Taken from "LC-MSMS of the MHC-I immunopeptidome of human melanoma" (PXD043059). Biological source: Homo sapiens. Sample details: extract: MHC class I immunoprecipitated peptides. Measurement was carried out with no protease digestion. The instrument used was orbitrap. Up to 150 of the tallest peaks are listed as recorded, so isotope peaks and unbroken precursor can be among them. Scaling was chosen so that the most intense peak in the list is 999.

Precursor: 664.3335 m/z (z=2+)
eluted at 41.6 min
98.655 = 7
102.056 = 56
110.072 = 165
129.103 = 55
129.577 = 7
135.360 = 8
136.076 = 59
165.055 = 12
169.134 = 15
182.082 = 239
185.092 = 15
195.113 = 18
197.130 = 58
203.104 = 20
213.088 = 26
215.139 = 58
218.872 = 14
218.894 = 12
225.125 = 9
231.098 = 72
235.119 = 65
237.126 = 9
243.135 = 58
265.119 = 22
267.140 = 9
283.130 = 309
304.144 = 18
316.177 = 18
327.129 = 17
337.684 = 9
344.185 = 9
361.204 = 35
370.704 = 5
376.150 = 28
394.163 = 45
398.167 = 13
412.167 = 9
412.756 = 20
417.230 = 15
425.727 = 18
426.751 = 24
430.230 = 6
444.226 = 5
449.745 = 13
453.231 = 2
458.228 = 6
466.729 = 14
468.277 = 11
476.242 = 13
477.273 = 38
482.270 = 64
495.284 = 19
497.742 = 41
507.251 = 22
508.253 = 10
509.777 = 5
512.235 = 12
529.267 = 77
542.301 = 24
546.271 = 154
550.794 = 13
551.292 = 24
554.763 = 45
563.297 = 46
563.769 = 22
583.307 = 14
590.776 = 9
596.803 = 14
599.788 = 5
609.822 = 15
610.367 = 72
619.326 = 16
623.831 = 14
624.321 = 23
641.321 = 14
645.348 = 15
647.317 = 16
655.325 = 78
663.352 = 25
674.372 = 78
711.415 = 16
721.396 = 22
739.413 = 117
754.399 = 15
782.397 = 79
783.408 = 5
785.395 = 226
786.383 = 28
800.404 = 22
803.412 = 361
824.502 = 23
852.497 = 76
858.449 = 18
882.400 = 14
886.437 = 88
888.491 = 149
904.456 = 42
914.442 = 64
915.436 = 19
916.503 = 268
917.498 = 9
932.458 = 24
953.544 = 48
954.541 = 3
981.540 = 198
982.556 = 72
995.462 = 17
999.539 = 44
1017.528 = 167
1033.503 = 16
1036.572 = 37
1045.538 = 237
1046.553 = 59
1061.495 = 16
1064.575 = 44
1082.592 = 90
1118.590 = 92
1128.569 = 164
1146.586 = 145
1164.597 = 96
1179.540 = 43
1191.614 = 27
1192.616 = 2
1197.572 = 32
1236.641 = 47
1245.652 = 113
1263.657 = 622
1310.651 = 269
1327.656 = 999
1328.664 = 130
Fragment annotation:
y1 +Y: 182.082
y2 +T: 283.130
y6: 782.397
b2 +M[+15.9949]R: 304.144
b3 +L: 417.230
b4 +E: 546.271
b5 +K: 674.372
b5^2: 337.684
b6 +E: 803.412
b7 +I: 916.503
b8 +E: 1045.538
b9 +T: 1146.586
y2-H2O: 265.119
y3-H2O: 394.163
y4-H2O: 507.251
b4-CH4SO: 482.270
b5-CH4SO: 610.367
b6-CH4SO: 739.413
b6-H2O: 785.395
b6-NH3: 786.383
b7-CH4SO: 852.497
b7-H2O^2: 449.745
b8-CH4SO: 981.540
b9-CH4SO: 1082.592
b9-H2O: 1128.569
a9: 1118.590
precursor-H2O^2: 655.325
precursor: 1327.656
internal IET: 344.185
immonium E: 102.056
immonium Y: 136.076
y4-H2O isotope: 508.253
b7 isotope: 917.498
precursor isotope: 1328.664
Sequences that fit:
- M[+15.9949]RLEKEIETY, probability 99%
Matched intensity: 54% | Backbone bonds with an ion: 8 of 9 | From protein: Keratin, type I cytoskeletal 9 (KRT9, P35527) | Organism: Homo sapiens | Order taken from the database: M1-R2